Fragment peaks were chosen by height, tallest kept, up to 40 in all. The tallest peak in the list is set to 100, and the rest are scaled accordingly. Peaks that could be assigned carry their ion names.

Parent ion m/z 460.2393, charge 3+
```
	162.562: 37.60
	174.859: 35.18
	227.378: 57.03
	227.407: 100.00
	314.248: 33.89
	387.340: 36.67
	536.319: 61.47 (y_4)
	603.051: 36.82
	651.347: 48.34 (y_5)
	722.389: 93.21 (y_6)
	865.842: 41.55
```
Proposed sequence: VMTDPIADFLTR
Confidence: 0.90
Modified residues: none
Elemental formula: C61H99N15O19S
Explained intensity: 35%
Cleavages seen: 3 of 11
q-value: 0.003
Species: Streptococcus pneumoniae
Observed mass: 1377.696 Da
Order not fixed by the main ion series: V1-I6, F9-R12

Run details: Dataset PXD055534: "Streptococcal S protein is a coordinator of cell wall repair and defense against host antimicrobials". The origin of the sample is Streptococcus pneumoniae D39. Sample conditions: strain: D39; material: cell lysate; medium: C+Y medium; time: exponential phase (OD600 0.2); extract: GFP-Trap pull-down. The digestion used trypsin. The peptides were measured on Orbitrap Exploris 480.